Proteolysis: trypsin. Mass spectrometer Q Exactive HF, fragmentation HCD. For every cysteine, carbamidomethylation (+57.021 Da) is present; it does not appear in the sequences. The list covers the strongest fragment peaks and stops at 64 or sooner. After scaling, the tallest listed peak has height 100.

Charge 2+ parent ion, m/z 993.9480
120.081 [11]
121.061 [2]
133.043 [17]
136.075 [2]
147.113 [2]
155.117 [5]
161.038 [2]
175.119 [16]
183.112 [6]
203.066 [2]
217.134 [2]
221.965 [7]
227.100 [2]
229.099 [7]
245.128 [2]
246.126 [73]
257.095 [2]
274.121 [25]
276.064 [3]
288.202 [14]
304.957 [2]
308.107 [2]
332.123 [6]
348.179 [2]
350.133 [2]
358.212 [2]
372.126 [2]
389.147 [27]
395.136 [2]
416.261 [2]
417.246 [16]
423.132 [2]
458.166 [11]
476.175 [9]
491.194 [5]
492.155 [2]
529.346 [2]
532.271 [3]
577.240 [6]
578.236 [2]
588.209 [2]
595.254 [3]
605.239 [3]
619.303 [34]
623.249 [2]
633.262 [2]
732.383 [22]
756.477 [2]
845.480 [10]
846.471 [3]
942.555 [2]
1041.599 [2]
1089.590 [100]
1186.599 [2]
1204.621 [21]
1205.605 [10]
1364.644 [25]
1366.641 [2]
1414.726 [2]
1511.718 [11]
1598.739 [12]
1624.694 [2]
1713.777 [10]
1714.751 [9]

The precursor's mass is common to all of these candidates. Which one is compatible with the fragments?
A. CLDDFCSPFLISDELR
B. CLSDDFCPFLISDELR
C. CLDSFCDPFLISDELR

(C)

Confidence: secure
Fragment assignments:
* 120.081 = imm F
* 133.043 = a1
* 175.119 = y1
* 203.066 = internal DS
* 217.134 = internal PF-CO
* 245.128 = internal PF
* 246.126 = a2
* 274.121 = b2
* 276.064 = internal CD
* 288.202 = y2
* 308.107 = internal FC
* 332.123 = internal DSF-H2O
* 350.133 = internal DSF
* 358.212 = internal PFL
* 389.147 = b3
* 395.136 = internal SFC
* 417.246 = y3
* 423.132 = internal FCD
* 458.166 = b4-H2O
* 476.175 = b4
* 532.271 = y4
* 595.254 = a5
* 605.239 = b5-H2O
* 619.303 = y5
* 623.249 = b5
* 732.383 = y6
* 845.480 = y7
* 1089.590 = y9
* 1186.599 = y10-H2O
* 1204.621 = y10
* 1364.644 = y11
* 1511.718 = y12
* 1598.739 = y13
* 1713.777 = y14